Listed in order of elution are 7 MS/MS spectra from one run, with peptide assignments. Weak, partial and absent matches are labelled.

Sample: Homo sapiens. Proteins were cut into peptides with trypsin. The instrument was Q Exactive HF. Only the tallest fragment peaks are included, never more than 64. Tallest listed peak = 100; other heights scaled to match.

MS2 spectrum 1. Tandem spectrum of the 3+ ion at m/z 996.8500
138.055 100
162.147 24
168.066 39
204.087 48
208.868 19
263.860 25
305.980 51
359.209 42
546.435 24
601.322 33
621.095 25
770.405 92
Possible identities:
- DRDGQPQVVPVAADQREVTIPDLEPSR as its M+1 isotope: 60%
Observed mass: 2987.528 Da (M+1 peak)
Matched peaks: 359.209 y3, 601.322 y5, 770.405 y13²⁺

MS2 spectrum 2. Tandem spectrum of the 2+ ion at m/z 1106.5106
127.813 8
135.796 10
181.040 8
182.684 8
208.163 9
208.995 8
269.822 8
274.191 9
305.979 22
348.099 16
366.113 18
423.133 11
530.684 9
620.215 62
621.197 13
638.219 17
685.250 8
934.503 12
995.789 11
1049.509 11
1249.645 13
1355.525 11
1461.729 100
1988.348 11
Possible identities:
- (ac)-YC(cam)GNTIPDSIDTSSNTAVVR: 40%
Observed mass: 2211.007 Da
Matched peaks: 274.191 y2, 934.503 y9, 1049.509 y10, 1249.645 y12, 1461.729 y14, 366.113 b2, 423.133 b3, 638.219 b5, 348.099 b2-H2O, 620.215 b5-H2O, 621.197 b5-NH3

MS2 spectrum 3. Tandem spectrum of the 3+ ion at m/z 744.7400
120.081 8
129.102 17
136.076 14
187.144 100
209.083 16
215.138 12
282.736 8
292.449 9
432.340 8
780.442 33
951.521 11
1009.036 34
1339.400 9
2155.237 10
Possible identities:
- TLMITYVPKDIEDPELIIK as its M+1 isotope: 40%
Observed mass: 2231.198 Da (M+1 peak)
Matched peaks: 187.144 y3²⁺, 1009.036 y17²⁺, 215.138 b2, 129.102 y1-H2O, 136.076 imm Y

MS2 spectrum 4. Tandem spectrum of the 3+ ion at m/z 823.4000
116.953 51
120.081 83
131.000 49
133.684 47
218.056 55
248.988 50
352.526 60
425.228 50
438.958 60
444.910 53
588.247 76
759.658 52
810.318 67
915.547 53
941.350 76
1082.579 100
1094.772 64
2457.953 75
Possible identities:
- GRYC(cam)GTDMPHPITSFSSALTLR as its M+1 isotope: 60%
Observed mass: 2467.178 Da (M+1 peak)
Matched peaks: 1082.579 y10, 810.318 b7, 941.350 b8, 588.247 b10²⁺, 120.081 imm F

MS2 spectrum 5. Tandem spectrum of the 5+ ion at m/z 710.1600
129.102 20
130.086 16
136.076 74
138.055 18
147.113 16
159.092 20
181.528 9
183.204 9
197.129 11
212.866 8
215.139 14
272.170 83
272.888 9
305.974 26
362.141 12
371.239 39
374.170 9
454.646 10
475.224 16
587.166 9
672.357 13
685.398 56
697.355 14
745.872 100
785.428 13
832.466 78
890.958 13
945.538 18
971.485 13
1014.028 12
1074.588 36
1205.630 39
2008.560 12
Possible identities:
- AM(ox)SRPILYSNWLSKDYIPVDQEELRDYVK as its M+2 isotope: 45%
- AMSRP(ox)ILYSNWLSKDYIPVDQEELRDYVK as its M+2 isotope: 15%
The peaks do not settle the modification site.
Observed mass: 3545.764 Da (M+2 peak)
Matched peaks (top candidate): 147.113 y1, 697.355 y11²⁺, 745.872 y12²⁺, 672.357 b6, 785.428 b7, 971.485 b16²⁺, 129.102 y1-H2O, 130.086 y1-NH3, 136.076 imm Y, 159.092 imm W

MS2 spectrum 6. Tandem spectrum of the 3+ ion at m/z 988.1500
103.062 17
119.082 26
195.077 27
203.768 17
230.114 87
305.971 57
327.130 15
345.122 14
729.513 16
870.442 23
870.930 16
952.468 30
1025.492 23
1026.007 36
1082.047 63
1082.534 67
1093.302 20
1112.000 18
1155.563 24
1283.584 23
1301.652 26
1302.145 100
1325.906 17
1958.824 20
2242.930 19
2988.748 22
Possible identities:
- TQEPDN(deam)LLFYLGSSTASDFLAVEMRR as its M+1 isotope: 45%
- TQEPDNLLFYLGSSTASDFLAVEMRR as its M+2 isotope: 15%
The 1 Da shift has two readings: isotope or deamidation.
Observed mass: 2961.428 Da (M+1 peak)
Matched peaks (top candidate): 870.442 y16²⁺, 1082.047 y19²⁺, 1302.145 y23²⁺, 230.114 b2

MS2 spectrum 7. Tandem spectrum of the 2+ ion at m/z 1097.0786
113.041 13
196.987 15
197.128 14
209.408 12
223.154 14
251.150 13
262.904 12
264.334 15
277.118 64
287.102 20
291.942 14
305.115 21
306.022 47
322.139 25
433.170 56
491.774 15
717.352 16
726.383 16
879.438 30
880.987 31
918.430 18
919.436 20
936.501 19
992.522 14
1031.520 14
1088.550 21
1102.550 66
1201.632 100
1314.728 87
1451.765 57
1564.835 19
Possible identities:
- (ac)-DFQPVLHLVALNSPLSGGMR: 30%
Observed mass: 2192.143 Da
Matched peaks: 717.352 y7, 918.430 y9, 1031.520 y10, 1102.550 y11, 1201.632 y12, 1314.728 y13, 1451.765 y14, 726.383 y14²⁺, 1564.835 y15, 880.987 y17²⁺, 305.115 b2, 433.170 b3, 879.438 b7, 992.522 b8, 936.501 y18-NH3²⁺, 287.102 b2-H2O, 277.118 a2, 1088.550 precursor-NH3²⁺, 197.128 internal PV, 223.154 internal LH-CO, 251.150 internal LH, 919.436 y9 isotope